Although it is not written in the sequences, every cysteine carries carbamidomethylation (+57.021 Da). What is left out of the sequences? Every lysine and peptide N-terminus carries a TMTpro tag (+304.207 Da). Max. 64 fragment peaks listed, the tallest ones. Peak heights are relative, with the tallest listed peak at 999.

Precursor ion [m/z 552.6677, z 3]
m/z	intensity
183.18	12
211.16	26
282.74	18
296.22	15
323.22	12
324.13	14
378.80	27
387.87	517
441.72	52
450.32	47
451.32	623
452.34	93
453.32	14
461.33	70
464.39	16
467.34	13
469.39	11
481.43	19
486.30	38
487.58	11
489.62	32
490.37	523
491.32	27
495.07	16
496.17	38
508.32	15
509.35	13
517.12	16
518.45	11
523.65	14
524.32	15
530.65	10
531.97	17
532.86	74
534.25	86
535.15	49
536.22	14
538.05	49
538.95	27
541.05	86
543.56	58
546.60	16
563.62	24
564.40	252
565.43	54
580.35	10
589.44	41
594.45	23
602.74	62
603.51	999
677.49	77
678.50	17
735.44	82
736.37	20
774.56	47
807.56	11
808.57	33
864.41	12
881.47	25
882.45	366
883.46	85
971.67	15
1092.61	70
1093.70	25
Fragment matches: 451.32 [y1 +K] | 564.40 [y2 +I] | 677.49 [y3 +L] | 774.56 [y4 +P] | 387.87 [y4(2+)] | 461.33 [y5(2+) +F] | 735.44 [b4] | 882.45 [b5 +F] | 441.72 [b5(2+)] | 490.37 [b6(2+) +P] | 1092.61 [b7 +L] | 603.51 [b8(2+) +I] | 594.45 [b8-H2O(2+)] | 452.34 [y1+i] | 565.43 [y2+i] | 678.50 [y3+i] | 736.37 [b4+i] | 883.46 [b5+i] | 1093.70 [b7+i]
Suggested sequence: DLSDFPLIK, high, 99%
Mods: only the fixed ones; Elemental formula: C65[13C]14H128N12[15N]4O21; Error: +1.3 ppm; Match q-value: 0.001; Protein: DNA mismatch repair protein Msh3 (MSH3, P20585); Organism: Homo sapiens; Neutral mass: 1654.981 Da; Stretches of unproven order: D1-D4

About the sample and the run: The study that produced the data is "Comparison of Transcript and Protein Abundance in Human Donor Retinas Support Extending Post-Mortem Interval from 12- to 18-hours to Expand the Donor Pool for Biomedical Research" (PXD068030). Sample species: Homo sapiens. Recorded for this sample: material: retina (macular punch inferior to fovea); mixed in multiplex: post-mortem interval 12 h and 18 h, 7 donors; fraction: high pH fraction 30% acetonitrile. The digesting enzyme was trypsin. Mass spectrometer Orbitrap Eclipse, fragmentation CID. The fragment scans are low resolution (about ±0.5 m/z).